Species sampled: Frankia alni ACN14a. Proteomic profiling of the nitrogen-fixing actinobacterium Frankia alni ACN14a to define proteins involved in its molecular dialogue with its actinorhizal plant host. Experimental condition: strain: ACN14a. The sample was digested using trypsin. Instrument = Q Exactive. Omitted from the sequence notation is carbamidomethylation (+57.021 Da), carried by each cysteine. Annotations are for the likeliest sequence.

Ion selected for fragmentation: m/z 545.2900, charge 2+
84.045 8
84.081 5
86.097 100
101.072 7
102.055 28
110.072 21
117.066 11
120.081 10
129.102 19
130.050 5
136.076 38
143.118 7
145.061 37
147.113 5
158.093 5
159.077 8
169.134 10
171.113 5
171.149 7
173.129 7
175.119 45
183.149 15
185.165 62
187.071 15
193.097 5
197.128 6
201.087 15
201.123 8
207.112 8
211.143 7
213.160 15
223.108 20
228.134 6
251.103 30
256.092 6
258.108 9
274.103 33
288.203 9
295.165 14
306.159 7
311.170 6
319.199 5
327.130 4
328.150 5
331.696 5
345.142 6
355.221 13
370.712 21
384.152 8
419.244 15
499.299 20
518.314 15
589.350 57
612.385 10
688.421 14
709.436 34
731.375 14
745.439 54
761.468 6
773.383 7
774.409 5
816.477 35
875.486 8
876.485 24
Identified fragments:
* 175.12 = y1 +R
* 306.16 = y2 +M
* 419.24 = y3 +L
* 518.31 = y4 +V
* 589.35 = y5 +A
* 688.42 = y6 +V
* 745.44 = y7 +G
* 816.48 = y8 +A
* 145.06 = b2 +SG
* 274.10 = b3 +E
* 345.14 = b4 +A
* 158.09 = y1-NH3
* 256.09 = b3-H2O
* 327.13 = b4-H2O
* 384.15 = b5-H2O
* 117.07 = a2
* 143.12 = VA-CO internal
* 159.08 = GE-CO internal
* 171.11 = VA internal
* 185.17 = VL-CO internal
* 187.07 = GE internal
* 201.09 = EA internal
* 213.16 = VL internal
* 228.13 = AGV internal
* 258.11 = GEA internal
* 84.05 = imm E-H2O
* 86.10 = imm L/I
* 102.06 = imm E
Match: SGEAGVAVLMR
Assignment confidence: 99%
Modifications: none
Chemical formula: C45H80N14O15S
Theoretical neutral mass: 1088.5648 Da
Precursor error: +0.6 ppm
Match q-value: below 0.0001
Source protein: Helicase C-terminal domain-containing protein (FRAAL0262, Q0RU06)
Residues: 567-577
Organism: Frankia alni
Order not fixed by the main ion series: S1-G2
Another precursor seems to contribute: SKVTSPMPVPLGAPVR, charge 3, m/z 545.98; its peaks: y5 499.30, y6 612.39, y7 709.44, b7 731.38